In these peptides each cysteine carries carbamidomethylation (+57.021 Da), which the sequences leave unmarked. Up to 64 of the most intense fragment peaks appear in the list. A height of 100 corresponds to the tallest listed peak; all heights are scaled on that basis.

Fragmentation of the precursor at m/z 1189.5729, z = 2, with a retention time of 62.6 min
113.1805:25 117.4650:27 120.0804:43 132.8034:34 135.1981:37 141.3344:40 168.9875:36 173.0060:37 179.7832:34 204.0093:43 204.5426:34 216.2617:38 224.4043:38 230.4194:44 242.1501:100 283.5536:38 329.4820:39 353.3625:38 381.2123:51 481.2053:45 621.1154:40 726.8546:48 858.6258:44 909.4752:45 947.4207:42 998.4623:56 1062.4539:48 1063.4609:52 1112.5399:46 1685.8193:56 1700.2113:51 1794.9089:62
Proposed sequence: LQSQTAGGLM(ox)SLLDM(ox)FSGGAFSK
Confidence in the match: 0.60
Identified fragments: 120.08 = immonium F, 242.15 = b2, 381.21 = y3, 947.42 = y9, 998.46 = y10-CH4SO, 1062.45 = y10, 1063.46 = y10 13C, 1685.82 = y17-CH4SO

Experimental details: Taxon: Prevotella intermedia ATCC 25611 = DSM 20706. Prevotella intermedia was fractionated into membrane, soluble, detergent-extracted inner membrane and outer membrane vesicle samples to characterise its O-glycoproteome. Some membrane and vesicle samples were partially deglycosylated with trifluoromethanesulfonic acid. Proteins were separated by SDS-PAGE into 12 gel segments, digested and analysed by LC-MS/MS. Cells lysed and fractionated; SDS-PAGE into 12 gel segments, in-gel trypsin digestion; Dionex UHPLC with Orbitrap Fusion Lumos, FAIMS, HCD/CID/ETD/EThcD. Recorded for this sample: strain: ATCC 25611. The proteins had been digested by trypsin. The data come from Orbitrap Fusion Lumos.